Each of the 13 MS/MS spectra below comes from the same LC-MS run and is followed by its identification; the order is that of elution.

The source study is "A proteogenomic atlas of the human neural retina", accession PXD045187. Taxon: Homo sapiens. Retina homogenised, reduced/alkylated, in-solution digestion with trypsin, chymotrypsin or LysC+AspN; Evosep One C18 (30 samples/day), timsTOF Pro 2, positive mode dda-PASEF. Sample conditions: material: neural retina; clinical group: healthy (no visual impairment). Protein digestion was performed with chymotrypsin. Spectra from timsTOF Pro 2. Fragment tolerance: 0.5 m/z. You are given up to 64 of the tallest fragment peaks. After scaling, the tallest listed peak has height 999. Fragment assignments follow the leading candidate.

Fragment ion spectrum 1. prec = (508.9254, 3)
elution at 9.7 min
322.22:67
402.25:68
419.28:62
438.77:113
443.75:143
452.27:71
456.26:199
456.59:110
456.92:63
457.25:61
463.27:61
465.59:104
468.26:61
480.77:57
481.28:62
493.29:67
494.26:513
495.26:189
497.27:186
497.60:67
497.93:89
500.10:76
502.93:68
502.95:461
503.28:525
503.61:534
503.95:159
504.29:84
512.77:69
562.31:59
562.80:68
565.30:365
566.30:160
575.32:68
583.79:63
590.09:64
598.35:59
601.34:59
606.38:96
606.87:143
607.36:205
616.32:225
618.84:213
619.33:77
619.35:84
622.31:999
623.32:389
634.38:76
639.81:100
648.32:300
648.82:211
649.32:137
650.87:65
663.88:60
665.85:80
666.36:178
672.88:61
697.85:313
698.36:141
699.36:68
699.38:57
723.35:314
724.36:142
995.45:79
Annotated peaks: [(322.22, "y2"), (494.26, "y4"), (565.30, "y5"), (622.31, "y6"), (723.35, "y7"), (995.45, "y10"), (562.31, "y11^2"), (618.84, "y12^2"), (402.25, "b3"), (601.34, "b5"), (452.27, "b8^2"), (480.77, "b9^2"), (503.28, "parent-18^3"), (495.26, "y4 iso1"), (566.30, "y5 iso1"), (623.32, "y6 iso1"), (724.36, "y7 iso1")]
Best match: C(cam)KIKASNTGAGDRF
Certainty: 0.99
Calculated monoisotopic mass: 1523.7515 Da
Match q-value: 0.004
Source protein: Phosducin (PDC, P20941)
Measured neutral mass: 1523.754 Da

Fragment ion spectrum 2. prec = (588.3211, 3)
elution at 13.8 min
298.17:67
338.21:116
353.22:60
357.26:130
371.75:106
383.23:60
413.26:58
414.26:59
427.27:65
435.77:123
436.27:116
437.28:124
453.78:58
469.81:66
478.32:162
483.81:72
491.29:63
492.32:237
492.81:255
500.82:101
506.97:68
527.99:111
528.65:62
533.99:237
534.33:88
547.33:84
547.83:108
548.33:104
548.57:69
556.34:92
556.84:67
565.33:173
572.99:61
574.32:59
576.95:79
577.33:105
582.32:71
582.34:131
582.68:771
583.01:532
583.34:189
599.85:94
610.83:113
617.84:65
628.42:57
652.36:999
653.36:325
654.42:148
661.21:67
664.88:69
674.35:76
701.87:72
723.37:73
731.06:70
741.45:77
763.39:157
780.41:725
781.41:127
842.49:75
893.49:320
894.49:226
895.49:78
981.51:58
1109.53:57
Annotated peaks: [(338.21, "y2"), (437.28, "y3"), (565.33, "y4"), (652.36, "y5"), (780.41, "y6"), (893.49, "y7"), (1109.53, "y9"), (741.45, "b6"), (435.77, "b7^2"), (492.32, "b8^2"), (556.34, "b9^2"), (599.85, "b10^2"), (527.99, "b13^3"), (548.33, "y4-17"), (763.39, "y6-17"), (674.35, "y11-18^2"), (723.37, "b6-18"), (547.33, "y4-18 or b9-18^2"), (582.68, "parent-18^3"), (653.36, "y5 iso1"), (781.41, "y6 iso1"), (894.49, "y7 iso1")]
Best match: RLKQQSELQSQVRY
Certainty: 0.99
Calculated monoisotopic mass: 1761.9486 Da
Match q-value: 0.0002
Source protein: LIM and SH3 domain protein 1 (LASP1, Q14847)
Measured neutral mass: 1761.941 Da

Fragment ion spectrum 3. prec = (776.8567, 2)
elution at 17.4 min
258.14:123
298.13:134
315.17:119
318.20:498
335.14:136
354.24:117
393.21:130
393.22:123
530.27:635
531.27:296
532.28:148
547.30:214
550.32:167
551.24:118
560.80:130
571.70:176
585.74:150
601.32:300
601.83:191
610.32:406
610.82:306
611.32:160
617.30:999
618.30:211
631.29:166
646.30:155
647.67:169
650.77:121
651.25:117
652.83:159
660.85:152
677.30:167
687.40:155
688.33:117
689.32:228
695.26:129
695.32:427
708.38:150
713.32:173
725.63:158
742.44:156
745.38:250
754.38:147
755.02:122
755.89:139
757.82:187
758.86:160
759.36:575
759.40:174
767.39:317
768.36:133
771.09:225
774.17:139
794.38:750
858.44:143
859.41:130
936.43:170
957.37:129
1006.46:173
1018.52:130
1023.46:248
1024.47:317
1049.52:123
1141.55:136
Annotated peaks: [(318.20, "y3"), (530.27, "y5"), (617.30, "y6"), (688.33, "y7"), (759.36, "y8"), (858.44, "y9"), (695.32, "b7"), (794.38, "b8"), (936.43, "b10"), (1023.46, "b11"), (298.13, "b3-18"), (677.30, "b7-18"), (1006.46, "b11-17"), (767.39, "parent-18^2"), (531.27, "y5 iso1"), (618.30, "y6 iso1")]
Best match: EADPPGQVAASPDPTT
Certainty: 0.90
Calculated monoisotopic mass: 1551.7053 Da
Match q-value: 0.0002
Source protein: 5-hydroxymethyl-dUMP N-hydrolase (DNPH1, O43598)
Measured neutral mass: 1551.699 Da

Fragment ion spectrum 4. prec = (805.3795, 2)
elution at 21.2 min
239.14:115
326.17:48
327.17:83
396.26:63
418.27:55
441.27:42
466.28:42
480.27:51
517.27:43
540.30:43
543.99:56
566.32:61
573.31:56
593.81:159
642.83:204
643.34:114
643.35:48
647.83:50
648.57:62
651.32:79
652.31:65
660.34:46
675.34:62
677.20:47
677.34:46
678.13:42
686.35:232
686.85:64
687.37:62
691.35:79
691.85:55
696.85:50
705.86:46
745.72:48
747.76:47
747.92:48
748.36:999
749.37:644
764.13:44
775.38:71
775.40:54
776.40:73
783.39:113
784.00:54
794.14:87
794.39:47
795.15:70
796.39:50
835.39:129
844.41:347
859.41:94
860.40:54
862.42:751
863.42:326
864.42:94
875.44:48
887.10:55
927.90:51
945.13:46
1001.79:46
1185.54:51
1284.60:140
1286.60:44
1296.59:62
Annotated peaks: [(239.14, "y2"), (326.17, "y3"), (651.32, "y6"), (748.36, "y7"), (835.39, "y8"), (647.83, "y12^2"), (691.35, "y13^2"), (747.92, "y14^2"), (573.31, "b5"), (775.38, "b7"), (862.42, "b8"), (1185.54, "b11"), (1284.60, "b12"), (642.83, "b12^2"), (686.35, "b13^2"), (844.41, "b8-18"), (863.42, "b8 iso1")]
Best match: DISEKTTSPPEVSGY
Certainty: 0.99
Calculated monoisotopic mass: 1608.7519 Da
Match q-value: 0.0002
Source protein: Microtubule-associated protein 1B (MAP1B, P46821)
Measured neutral mass: 1608.744 Da

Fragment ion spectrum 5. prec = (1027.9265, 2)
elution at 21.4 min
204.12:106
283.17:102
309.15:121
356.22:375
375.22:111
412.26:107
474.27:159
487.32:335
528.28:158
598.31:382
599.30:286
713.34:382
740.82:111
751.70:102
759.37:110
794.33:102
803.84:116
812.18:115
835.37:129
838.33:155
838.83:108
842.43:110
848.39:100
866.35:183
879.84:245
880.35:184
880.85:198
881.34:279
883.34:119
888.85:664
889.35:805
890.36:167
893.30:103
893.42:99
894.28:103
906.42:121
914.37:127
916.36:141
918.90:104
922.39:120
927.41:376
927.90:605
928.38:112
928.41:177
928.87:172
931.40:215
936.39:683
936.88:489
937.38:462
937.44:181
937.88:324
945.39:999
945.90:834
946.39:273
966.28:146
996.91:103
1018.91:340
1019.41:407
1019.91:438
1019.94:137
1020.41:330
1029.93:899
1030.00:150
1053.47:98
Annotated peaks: [(412.26, "b4"), (598.31, "b6"), (713.34, "b7"), (888.85, "b17^2"), (945.39, "b18^2"), (906.42, "y8-18"), (283.17, "a3"), (1018.91, "parent-18^2")]
Best match: GPRTDADSESDNSDNNTIF
Certainty: 0.90
Calculated monoisotopic mass: 2053.8461 Da
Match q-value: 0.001
Source protein: TATA-binding protein-associated factor 2N (TAF15, Q92804)
Measured neutral mass: 2053.838 Da

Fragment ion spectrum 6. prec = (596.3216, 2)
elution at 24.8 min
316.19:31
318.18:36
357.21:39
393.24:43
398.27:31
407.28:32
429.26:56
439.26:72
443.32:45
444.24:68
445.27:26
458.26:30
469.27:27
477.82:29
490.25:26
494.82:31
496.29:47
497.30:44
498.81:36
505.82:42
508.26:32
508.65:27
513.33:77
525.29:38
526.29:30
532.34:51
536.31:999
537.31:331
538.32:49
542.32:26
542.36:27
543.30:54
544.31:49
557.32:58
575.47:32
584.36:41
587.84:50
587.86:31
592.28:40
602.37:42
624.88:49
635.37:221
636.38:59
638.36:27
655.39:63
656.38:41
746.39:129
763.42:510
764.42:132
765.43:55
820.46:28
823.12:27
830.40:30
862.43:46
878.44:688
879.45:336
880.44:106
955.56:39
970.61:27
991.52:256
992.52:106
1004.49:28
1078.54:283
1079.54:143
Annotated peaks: [(439.26, "y3"), (536.31, "y4"), (635.37, "y5"), (763.42, "y6"), (878.44, "y7"), (991.52, "y8"), (1078.54, "y9"), (429.26, "b4"), (557.32, "b5"), (656.38, "b6"), (746.39, "y6-17"), (638.36, "b6-18"), (537.31, "y4 iso1"), (636.38, "y5 iso1"), (764.42, "y6 iso1"), (879.45, "y7 iso1"), (992.52, "y8 iso1"), (1079.54, "y9 iso1")]
Best match: ISIDQVPRTY
Certainty: 0.99
Calculated monoisotopic mass: 1190.6295 Da
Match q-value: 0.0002
Source protein: Secernin-1 (SCRN1, Q12765)
Measured neutral mass: 1190.629 Da

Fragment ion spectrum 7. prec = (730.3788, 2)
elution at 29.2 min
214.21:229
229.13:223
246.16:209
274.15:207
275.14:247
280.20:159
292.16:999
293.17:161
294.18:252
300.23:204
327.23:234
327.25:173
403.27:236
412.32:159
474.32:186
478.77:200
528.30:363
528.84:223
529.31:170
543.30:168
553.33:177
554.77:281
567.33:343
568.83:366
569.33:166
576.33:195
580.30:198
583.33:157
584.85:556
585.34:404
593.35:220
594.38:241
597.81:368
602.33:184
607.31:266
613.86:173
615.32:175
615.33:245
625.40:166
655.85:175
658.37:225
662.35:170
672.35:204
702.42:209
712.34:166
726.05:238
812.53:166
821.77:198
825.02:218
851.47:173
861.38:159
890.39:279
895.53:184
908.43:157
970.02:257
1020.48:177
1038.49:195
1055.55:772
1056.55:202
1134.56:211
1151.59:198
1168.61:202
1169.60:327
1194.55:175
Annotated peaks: [(292.16, "y2"), (1020.48, "y9"), (567.33, "y10^2"), (327.23, "b3"), (625.40, "b6"), (1055.55, "b10"), (528.30, "b10^2"), (1168.61, "b11"), (584.85, "b11^2"), (274.15, "y2-18"), (1038.49, "b10-17"), (1151.59, "b11-17"), (412.32, "a4"), (615.32, "y5-18 or y11-18^2"), (1056.55, "b10 iso1")]
Best match: VLNLGKDSNNLC(cam)L
Certainty: 0.90
Calculated monoisotopic mass: 1458.7501 Da
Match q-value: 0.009
Source protein: Galectin-1 (LGALS1, P09382)
Measured neutral mass: 1458.743 Da

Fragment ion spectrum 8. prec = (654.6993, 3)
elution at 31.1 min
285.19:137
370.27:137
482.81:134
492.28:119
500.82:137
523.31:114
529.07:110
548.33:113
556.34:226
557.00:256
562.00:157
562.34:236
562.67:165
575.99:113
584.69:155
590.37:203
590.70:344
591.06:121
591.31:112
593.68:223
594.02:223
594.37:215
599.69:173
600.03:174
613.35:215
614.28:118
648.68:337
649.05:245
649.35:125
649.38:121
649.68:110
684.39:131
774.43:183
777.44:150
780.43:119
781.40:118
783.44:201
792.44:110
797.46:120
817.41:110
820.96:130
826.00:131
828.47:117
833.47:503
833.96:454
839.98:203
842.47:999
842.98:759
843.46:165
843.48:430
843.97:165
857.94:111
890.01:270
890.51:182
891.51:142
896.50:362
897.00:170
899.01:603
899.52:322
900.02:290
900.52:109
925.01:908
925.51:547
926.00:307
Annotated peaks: [(925.01, "y17^2"), (285.19, "b3"), (613.35, "b6"), (684.39, "b7"), (797.46, "b8"), (842.47, "b16^2"), (899.01, "b17^2"), (590.37, "y5-18"), (780.43, "b8-17"), (833.47, "b16-18^2"), (792.44, "y7-18 or b15^2"), (896.50, "b9 or y16^2"), (648.68, "parent-18^3")]
Best match: IGNLNTALVKKSDVETIF
Certainty: 0.99
Calculated monoisotopic mass: 1961.0833 Da
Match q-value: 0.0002
Source protein: RNA-binding protein Raly (RALY, Q9UKM9)
Measured neutral mass: 1961.076 Da

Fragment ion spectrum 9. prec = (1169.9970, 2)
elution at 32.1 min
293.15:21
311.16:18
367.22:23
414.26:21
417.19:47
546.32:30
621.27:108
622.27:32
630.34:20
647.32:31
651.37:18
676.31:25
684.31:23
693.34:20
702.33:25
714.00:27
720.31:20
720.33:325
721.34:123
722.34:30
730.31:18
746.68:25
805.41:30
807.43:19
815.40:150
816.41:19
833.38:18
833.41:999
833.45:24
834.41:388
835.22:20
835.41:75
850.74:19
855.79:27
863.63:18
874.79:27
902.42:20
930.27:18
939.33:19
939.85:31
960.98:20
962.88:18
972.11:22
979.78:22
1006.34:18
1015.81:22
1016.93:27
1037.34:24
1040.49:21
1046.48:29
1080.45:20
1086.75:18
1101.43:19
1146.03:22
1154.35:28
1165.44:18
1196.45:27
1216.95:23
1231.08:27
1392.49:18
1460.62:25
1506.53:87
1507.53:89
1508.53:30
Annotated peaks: [(311.16, "y2"), (1506.53, "y13"), (417.19, "b4"), (621.27, "b6"), (720.33, "b7"), (833.41, "b8"), (293.15, "y2-18"), (702.33, "b7-18"), (815.40, "b8-18"), (805.41, "a8"), (622.27, "b6 iso1"), (721.34, "b7 iso1"), (816.41, "b8-18 iso1"), (1507.53, "y13 iso1")]
Best match: ATDEGFVIPDEGGPQEEQEEY
Certainty: 0.90
Calculated monoisotopic mass: 2337.9761 Da
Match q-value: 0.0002
Source protein: Microtubule-associated protein RP/EB family member 1 (MAPRE1, Q15691)
Measured neutral mass: 2337.979 Da

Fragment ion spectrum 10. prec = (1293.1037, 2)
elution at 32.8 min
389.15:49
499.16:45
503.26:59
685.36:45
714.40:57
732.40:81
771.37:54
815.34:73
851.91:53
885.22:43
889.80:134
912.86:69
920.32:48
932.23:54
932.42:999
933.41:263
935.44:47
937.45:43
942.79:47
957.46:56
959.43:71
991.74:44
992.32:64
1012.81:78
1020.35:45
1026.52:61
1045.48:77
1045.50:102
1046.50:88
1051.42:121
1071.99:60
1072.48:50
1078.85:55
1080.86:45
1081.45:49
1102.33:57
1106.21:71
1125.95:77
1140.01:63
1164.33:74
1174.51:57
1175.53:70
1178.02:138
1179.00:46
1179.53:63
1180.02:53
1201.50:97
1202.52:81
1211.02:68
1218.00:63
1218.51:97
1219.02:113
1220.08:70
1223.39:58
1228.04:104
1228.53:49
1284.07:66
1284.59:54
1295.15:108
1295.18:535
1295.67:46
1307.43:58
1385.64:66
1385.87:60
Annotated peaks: [(389.15, "y4"), (932.42, "y9"), (1045.50, "y10"), (1174.51, "y11"), (714.40, "b6"), (957.46, "b8"), (1072.48, "b9"), (1201.50, "b10"), (1178.02, "b21^2"), (815.34, "a7"), (933.41, "y9 iso1"), (1202.52, "b10 iso1")]
Best match: IRVTEDENDEPIEIPSEDDGTVL
Certainty: 0.90
Calculated monoisotopic mass: 2584.2028 Da
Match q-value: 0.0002
Source protein: TAR DNA-binding protein 43 (TARDBP, Q13148)
Measured neutral mass: 2584.193 Da

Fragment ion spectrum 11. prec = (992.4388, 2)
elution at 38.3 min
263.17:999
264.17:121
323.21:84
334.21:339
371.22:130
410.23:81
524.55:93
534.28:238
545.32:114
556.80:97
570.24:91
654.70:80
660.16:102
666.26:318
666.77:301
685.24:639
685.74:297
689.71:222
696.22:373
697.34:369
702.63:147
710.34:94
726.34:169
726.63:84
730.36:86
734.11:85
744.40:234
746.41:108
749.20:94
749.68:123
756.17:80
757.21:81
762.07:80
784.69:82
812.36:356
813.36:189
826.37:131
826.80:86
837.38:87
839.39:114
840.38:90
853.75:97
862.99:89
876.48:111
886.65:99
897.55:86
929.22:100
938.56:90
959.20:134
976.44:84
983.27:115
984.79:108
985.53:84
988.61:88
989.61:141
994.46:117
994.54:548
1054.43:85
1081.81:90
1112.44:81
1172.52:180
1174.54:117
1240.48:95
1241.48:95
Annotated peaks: [(263.17, "y2"), (334.21, "y3"), (744.40, "y7"), (988.61, "y9"), (1172.52, "y11"), (371.22, "b3"), (812.36, "b6"), (1240.48, "b10"), (534.28, "y5 or b4"), (813.36, "b6 iso1")]
Best match: LEQYYDPSDEPIAEAPF
Certainty: 0.99
Calculated monoisotopic mass: 1982.8786 Da
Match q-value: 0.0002
Source protein: Mitogen-activated protein kinase 1 (MAPK1, P28482)
Measured neutral mass: 1982.863 Da

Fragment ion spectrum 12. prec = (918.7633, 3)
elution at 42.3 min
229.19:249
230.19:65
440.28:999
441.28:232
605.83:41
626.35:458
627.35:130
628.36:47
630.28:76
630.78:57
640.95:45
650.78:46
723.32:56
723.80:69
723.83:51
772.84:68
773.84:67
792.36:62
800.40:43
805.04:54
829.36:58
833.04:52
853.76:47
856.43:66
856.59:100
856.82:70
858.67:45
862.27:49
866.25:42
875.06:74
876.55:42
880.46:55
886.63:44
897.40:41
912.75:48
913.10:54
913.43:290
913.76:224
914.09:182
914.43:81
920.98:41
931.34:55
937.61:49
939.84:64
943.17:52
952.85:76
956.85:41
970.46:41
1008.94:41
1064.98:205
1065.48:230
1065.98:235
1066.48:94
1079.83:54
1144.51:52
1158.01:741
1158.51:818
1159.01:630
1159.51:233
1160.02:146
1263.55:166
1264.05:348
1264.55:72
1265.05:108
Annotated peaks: [(229.19, "y2"), (440.28, "y4"), (626.35, "y5"), (630.28, "b12^2"), (723.32, "b14^2"), (772.84, "b15^2"), (829.36, "b16^2"), (1065.48, "b20^2"), (1158.51, "b21^2"), (1264.05, "b23^2"), (441.28, "y4 iso1"), (627.35, "y5 iso1")]
Best match: FTDHSDAGADELGEVIKDDIWPNPL
Certainty: 0.90
Calculated monoisotopic mass: 2753.2821 Da
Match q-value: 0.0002
Source protein: Protein SET (SET, Q01105)
Measured neutral mass: 2753.268 Da

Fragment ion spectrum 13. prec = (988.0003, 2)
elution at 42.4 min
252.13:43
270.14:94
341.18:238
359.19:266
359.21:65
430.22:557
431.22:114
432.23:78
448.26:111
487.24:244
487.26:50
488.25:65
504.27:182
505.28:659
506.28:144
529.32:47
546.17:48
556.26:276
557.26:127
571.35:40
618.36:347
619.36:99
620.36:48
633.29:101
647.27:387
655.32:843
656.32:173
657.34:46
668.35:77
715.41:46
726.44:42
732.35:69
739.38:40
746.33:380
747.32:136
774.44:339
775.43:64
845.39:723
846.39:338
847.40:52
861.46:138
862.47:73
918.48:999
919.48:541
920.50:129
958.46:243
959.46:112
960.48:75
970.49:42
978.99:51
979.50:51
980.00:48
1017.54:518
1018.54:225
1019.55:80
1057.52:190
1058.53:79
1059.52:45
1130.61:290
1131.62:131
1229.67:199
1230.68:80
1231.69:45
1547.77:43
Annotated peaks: [(448.26, "y3"), (505.28, "y4"), (618.36, "y5"), (774.44, "y7"), (861.46, "y8"), (918.48, "y9"), (1017.54, "y10"), (1130.61, "y11"), (1229.67, "y12"), (359.19, "b4"), (430.22, "b5"), (487.24, "b6"), (647.27, "b7"), (746.33, "b8"), (845.39, "b9"), (958.46, "b10"), (1057.52, "b11"), (270.14, "b3-18"), (341.18, "b4-18"), (978.99, "parent-18^2"), (506.28, "y4 iso1"), (619.36, "y5 iso1"), (747.32, "b8 iso1"), (775.43, "y7 iso1"), (846.39, "b9 iso1"), (862.47, "y8 iso1"), (919.48, "y9 iso1"), (959.46, "b10 iso1"), (1018.54, "y10 iso1"), (1058.53, "b11 iso1"), (1131.62, "y11 iso1"), (1230.68, "y12 iso1")]
Best match: (ac)-ASSAAGC(cam)VVIVGSGVIGRSW
Certainty: 0.99
Calculated monoisotopic mass: 1973.9993 Da
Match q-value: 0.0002
Source protein: Lambda-crystallin homolog (CRYL1, Q9Y2S2)
Measured neutral mass: 1973.986 Da